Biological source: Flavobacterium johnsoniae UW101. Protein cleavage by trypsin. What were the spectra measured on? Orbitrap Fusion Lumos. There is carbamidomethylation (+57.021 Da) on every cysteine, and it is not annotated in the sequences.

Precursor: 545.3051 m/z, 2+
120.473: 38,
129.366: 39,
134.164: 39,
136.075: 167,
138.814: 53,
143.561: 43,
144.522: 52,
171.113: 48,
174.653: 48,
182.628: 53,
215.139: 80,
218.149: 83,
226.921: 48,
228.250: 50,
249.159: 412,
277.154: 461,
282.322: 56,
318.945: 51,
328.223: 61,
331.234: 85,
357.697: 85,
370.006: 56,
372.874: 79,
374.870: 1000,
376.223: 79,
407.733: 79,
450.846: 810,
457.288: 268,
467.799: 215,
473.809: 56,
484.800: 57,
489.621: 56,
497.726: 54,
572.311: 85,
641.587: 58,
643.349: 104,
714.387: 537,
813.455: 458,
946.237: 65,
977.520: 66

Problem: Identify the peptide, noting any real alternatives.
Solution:
#1 LYVAADGPRK (confidence 99%)

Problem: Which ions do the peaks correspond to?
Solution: y4 at 457.288, y5 at 572.311, y6 at 643.349, y7 at 714.387, y7(2+) at 357.697, y8 at 813.455, b2 at 277.154, b3 at 376.223, a2 at 249.159, internal VA at 171.113, imm. Y at 136.075

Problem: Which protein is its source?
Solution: Nucleotide-diphospho-sugar transferase (Fjoh_2514, A5FGX6), residues 36 to 45.

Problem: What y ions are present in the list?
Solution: y4, y5, y6, y7 and y8.

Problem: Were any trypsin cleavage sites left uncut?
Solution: Yes: after R9 (1 in all).

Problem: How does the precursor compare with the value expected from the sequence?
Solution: With a calculated m/z of 545.3062, the error comes to -2.0 ppm.